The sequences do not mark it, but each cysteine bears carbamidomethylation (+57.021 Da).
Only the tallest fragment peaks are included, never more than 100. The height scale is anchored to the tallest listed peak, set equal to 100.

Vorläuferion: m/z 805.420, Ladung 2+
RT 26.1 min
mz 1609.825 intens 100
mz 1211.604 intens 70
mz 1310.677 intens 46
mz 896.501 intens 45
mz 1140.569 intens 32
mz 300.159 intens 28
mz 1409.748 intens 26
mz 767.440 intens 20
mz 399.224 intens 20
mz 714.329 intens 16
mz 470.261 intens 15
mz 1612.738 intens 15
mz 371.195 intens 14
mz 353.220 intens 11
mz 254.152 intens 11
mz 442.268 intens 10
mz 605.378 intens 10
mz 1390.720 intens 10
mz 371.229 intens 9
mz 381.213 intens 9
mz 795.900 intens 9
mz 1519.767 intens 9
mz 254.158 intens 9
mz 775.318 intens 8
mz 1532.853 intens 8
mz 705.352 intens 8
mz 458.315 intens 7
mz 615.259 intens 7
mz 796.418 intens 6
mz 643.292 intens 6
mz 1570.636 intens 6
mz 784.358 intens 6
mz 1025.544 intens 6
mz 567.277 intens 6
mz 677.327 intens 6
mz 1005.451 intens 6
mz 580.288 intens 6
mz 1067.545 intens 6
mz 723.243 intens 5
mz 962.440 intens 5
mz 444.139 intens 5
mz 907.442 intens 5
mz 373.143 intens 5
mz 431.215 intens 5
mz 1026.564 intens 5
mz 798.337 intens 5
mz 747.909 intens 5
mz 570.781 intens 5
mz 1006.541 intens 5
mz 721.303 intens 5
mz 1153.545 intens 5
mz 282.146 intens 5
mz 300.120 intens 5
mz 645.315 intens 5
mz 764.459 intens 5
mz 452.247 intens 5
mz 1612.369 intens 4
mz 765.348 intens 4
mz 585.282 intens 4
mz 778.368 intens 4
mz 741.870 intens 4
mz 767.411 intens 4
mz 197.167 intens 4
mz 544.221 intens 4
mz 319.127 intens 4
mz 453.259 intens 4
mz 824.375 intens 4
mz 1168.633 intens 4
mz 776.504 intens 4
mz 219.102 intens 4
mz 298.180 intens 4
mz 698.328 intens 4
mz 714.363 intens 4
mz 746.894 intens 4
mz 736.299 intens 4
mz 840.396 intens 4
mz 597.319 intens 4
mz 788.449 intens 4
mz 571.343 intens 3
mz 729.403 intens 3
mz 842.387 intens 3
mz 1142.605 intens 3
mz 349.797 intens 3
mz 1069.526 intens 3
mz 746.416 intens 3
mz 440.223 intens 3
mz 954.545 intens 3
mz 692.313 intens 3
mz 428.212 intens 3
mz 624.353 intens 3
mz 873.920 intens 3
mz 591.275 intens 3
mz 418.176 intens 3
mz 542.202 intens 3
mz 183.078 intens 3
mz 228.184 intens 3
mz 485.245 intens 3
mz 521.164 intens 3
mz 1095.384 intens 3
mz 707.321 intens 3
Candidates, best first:
#1 EAVVADEGAYFIVAR 99%
Chemical formula: C73H112N18O23
Calculated mass: 1608.8148 Da
Backbone bonds with an ion: 9 of 14
Stretches of unproven order: E1-A2, G8-A9, I12-R15
Marked peaks:
183.08 → b(2)-H2O
282.15 → b(3)-H2O
300.16 → b(3)
371.23 → a(4)
381.21 → b(4)-H2O
399.22 → b(4)
442.27 → a(5)
452.25 → b(5)-H2O
458.32 → y(4)
470.26 → b(5)
567.28 → b(6)-H2O
570.78 → y(10)^2
585.28 → b(6)
605.38 → y(5)
714.33 → b(7)
796.42 → p-H2O^2
824.38 → b(9)-H2O
842.39 → b(9)
896.50 → y(8)
1005.45 → b(10)
1025.54 → y(9)
1140.57 → y(10)
1211.60 → y(11)
1310.68 → y(12)
1409.75 → y(13)
1609.83 → p

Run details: Protein digestion was performed with trypsin. Which instrument? timsTOF Pro.